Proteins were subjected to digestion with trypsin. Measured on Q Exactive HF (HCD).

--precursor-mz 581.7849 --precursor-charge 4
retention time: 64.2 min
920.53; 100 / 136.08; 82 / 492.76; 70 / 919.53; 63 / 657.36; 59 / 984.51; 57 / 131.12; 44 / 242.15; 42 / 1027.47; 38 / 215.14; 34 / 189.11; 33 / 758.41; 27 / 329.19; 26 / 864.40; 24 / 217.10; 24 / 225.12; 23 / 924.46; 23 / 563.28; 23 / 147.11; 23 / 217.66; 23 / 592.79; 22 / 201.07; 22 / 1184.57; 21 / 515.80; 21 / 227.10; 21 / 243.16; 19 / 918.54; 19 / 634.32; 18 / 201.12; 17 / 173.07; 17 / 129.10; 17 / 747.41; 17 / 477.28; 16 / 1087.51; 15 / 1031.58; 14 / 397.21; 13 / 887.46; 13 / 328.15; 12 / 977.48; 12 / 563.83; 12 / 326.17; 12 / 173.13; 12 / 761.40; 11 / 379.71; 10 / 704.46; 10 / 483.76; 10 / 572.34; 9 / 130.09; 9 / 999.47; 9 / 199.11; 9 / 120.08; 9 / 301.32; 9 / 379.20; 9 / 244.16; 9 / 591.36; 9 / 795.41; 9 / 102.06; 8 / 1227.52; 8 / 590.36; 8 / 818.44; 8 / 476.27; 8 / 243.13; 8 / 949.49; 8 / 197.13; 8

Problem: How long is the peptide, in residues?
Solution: 20 amino acid residues.

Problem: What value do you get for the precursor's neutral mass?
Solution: 2323.110 Da, calculated as (m/z − 1.00728) × 4.

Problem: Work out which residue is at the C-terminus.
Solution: Lysine, K.

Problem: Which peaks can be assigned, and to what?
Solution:
- 147.11: y1
- 657.36: y5
- 329.19: y5^2
- 758.41: y6
- 379.71: y6^2
- 887.46: y7
- 984.51: y8
- 492.76: y8^2
- 1087.51: y9
- 1184.57: y10
- 592.79: y10^2
- 217.10: b2
- 864.40: b8
- 977.48: b9
- 129.10: y1-H2O
- 130.09: y1-NH3
- 483.76: y8-H2O^2
- 189.11: a2
- 949.49: a9
- 328.15: int PET
- 102.06: immonium E
- 120.08: immonium F
- 136.08: immonium Y

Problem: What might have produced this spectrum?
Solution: ICEGFRASLYPCPETPQERK
Match confidence: confident, 99%

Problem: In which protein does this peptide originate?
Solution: V-type proton ATPase 116 kDa subunit a 1 (Atp6v0a1, Q9Z1G4), residues 243 to 262.